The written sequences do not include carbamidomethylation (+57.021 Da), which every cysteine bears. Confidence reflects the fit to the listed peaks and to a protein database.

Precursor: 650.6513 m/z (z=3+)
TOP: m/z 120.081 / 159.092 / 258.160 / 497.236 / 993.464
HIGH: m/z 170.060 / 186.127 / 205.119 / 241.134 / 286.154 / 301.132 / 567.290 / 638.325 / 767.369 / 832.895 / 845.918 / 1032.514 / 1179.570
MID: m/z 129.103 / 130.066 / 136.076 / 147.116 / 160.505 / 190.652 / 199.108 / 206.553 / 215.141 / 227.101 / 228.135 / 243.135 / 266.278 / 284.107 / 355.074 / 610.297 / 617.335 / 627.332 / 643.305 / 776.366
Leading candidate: WVIEDQFSDGRPPFEK (probable)
Formula: C90H128N22O27 | Matched intensity: 39% | Bond coverage: 7 of 15 | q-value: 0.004 | Species: Aspergillus oryzae | Specificity: one end was not made by the enzyme
Labelled peaks: 120.081 (imm(F)), 129.103 (y1-18), 130.066 (y2-17(2+)), 147.116 (y1), 159.092 (imm(W)), 258.160 (a2), 286.154 (b2), 617.335 (y5), 643.305 (b5), 776.366 (y13(2+)), 832.895 (y14(2+)), 1032.514 (y9), 1179.570 (y10)

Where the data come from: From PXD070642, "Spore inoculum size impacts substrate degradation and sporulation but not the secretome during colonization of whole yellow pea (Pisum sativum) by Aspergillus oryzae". The study covers Lathyrus oleraceus and Aspergillus oryzae RIB40. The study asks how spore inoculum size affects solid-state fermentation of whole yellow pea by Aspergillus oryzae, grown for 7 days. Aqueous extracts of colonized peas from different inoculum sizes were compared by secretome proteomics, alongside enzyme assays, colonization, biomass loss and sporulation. Sample conditions: material: aqueous extract of colonized pea; time: 7 days; medium: whole yellow pea (solid-state fermentation). Protease for the digest: trypsin. The peptides were measured on Orbitrap Exploris 480.